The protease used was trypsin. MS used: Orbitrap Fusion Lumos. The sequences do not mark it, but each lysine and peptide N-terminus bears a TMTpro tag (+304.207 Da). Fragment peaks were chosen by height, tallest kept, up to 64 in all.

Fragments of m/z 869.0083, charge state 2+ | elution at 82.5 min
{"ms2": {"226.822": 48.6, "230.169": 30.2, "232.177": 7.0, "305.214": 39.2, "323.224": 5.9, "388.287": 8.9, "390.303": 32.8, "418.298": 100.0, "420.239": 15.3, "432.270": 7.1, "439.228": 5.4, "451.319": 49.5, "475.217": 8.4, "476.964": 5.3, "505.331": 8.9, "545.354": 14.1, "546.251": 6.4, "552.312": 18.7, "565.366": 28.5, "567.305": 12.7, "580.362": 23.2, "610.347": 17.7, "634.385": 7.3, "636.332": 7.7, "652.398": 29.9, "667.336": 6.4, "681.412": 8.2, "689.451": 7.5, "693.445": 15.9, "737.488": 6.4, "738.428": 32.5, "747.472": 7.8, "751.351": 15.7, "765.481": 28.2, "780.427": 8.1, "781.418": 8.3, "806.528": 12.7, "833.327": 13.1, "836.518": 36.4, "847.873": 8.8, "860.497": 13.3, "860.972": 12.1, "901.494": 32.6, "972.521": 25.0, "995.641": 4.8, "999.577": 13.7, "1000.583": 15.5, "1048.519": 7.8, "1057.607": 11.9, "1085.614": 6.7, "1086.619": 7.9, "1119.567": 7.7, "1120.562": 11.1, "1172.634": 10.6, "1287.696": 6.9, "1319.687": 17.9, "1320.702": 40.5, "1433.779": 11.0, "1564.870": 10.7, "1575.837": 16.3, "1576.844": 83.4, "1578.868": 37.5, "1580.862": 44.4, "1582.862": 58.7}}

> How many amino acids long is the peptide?
It has 10 residues.

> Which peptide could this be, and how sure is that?
IFSLAYGTEK, very strong

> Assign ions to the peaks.
y1 +K = 451.319; y2 +E = 580.362; y3 +T = 681.412; y4 +G = 738.428; y5 +Y = 901.494; y6 +A = 972.521; y7 +L = 1085.614; b1 +I = 418.298; b2 +F = 565.366; b3 +S = 652.398; b4 +L = 765.481; b5 +A = 836.518; b6 +Y = 999.577; b3-H2O = 634.385; b4-H2O = 747.472; a1 = 390.303; a4 = 737.488; prec-NH3++ = 860.497; whole tag = 305.214; b6 isotope = 1000.583; y7 isotope = 1086.619

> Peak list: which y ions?
y1, y2, y3, y4, y5, y6 and y7.

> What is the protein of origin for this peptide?
VWFA domain-containing protein (batB, Q6MJI4), residues 227 to 236.

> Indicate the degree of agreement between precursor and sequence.
The error is +0.9 ppm, given a calculated m/z of 869.0076.